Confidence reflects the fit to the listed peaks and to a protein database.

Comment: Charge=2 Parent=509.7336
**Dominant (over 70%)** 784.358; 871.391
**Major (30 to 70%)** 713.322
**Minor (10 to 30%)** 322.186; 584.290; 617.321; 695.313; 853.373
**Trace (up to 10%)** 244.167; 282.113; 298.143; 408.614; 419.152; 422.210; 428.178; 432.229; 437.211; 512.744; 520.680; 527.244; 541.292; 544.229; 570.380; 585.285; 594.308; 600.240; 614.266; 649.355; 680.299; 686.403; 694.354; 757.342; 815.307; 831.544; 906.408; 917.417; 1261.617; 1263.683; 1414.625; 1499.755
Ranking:
#1 FSAEFDFR	99%
Modified residues: none; Elemental formula: C48H63N11O14; Explained intensity: 58%; Bond coverage: 5 of 7; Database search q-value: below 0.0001; Organism: Homo sapiens; Residues the ladder does not order: E4-F5, F7-R8
Ions assigned:
322.186 y2
437.211 y3
695.313 y5-H2O
713.322 y5
784.358 y6
853.373 y7-H2O
871.391 y7

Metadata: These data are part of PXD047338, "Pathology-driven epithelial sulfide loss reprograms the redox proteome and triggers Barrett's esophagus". Sample organism: Homo sapiens. Sample details: material: esophageal biopsy. Proteins were cut into peptides with trypsin. The instrument in this experiment was timsTOF Pro 2.